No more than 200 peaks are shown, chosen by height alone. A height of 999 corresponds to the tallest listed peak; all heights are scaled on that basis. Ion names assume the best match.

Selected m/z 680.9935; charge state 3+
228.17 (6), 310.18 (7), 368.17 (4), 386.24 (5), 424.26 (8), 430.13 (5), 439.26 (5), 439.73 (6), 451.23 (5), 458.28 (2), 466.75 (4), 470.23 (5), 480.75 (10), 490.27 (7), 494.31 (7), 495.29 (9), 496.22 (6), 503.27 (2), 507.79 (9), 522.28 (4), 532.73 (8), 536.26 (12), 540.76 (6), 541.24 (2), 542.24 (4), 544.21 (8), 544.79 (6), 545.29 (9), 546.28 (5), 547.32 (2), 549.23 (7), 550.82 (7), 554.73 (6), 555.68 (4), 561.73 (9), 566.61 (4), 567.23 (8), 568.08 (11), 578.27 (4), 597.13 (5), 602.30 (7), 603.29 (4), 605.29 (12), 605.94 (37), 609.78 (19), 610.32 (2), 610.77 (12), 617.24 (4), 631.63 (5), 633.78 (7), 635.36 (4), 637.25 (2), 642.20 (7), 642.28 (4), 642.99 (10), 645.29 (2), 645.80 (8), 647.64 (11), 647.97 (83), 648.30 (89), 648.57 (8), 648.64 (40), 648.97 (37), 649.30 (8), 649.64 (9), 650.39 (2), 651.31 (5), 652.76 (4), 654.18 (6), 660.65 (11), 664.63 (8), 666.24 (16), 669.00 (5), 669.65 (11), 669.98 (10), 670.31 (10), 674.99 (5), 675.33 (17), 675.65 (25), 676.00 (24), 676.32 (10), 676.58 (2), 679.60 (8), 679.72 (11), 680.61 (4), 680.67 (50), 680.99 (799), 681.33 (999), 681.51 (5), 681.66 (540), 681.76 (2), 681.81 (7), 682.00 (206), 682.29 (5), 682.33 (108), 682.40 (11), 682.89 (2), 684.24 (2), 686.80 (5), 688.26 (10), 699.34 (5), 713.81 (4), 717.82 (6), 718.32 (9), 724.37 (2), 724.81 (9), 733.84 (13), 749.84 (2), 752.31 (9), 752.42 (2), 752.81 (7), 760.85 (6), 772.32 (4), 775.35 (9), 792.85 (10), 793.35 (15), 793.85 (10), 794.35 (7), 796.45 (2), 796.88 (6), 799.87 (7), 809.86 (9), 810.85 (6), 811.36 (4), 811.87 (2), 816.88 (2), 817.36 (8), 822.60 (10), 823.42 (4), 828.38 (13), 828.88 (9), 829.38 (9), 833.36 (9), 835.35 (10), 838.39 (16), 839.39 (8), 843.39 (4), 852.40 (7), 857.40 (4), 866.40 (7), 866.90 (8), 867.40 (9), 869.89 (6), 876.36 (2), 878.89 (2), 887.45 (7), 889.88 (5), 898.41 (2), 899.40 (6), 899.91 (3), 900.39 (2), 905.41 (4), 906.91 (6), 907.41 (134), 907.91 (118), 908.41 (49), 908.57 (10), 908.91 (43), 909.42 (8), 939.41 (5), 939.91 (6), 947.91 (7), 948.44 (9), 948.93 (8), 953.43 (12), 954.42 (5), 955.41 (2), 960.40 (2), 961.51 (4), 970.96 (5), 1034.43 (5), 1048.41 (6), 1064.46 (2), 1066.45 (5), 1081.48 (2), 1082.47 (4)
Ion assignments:
m/z 310.18: y2
m/z 838.39: y7
m/z 953.43: y8
m/z 1081.48: y9
m/z 541.24: y9++
m/z 609.78: y10++
m/z 645.29: y11++
m/z 792.85: y14++
m/z 828.38: y15++
m/z 878.89: y16++
m/z 907.41: y17++
m/z 228.17: b2
m/z 386.24: b4
m/z 480.75: b10++
m/z 544.79: b11++
m/z 602.30: b12++
m/z 809.86: b16++
m/z 866.40: b17++
m/z 1064.46: y9-NH3
m/z 532.73: y9-NH3++
m/z 869.89: y16-H2O++
m/z 898.41: y17-H2O++
m/z 439.26: b5-H2O
m/z 536.26: b11-NH3++
m/z 651.31: b13-NH3++
m/z 857.40: b17-H2O++
m/z 939.41: b18-NH3++
m/z 674.99: parent-H2O+++
m/z 675.33: parent-NH3+++
m/z 680.99: parent+++
m/z 681.33: parent+++ isotope
m/z 681.66: parent+++ 2nd isotope
m/z 682.00: parent+++ 3rd isotope
m/z 793.35: y14++ isotope
m/z 793.85: y14++ 2nd isotope
m/z 828.88: y15++ isotope
m/z 829.38: y15++ 2nd isotope
m/z 839.39: y7 isotope
m/z 866.90: b17++ isotope
m/z 867.40: b17++ 2nd isotope
m/z 907.91: y17++ isotope
m/z 908.41: y17++ 2nd isotope
m/z 908.91: y17++ 3rd isotope
m/z 939.91: b18-NH3++ isotope
Plausible peptides:
- VKGTASHAAHQN[Deamidated]DDNALYK: 95%
Mods: deamidation on N12
Calculated mass: 2039.9661 Da
Error: -3.6 ppm
Explained intensity: 72%
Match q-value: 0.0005
Precursor neutral mass: 2039.959 Da
Residues whose order the peaks leave open: V1-K2, S6-A8, D13-A16, Y18-K19

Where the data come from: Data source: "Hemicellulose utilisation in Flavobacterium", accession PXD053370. The analysed material came from Flavobacterium sp. F52. Recorded for this sample: material: whole cells; medium: minimal A medium with glucose. The peptides result from digestion with trypsin. Which instrument? Orbitrap Fusion.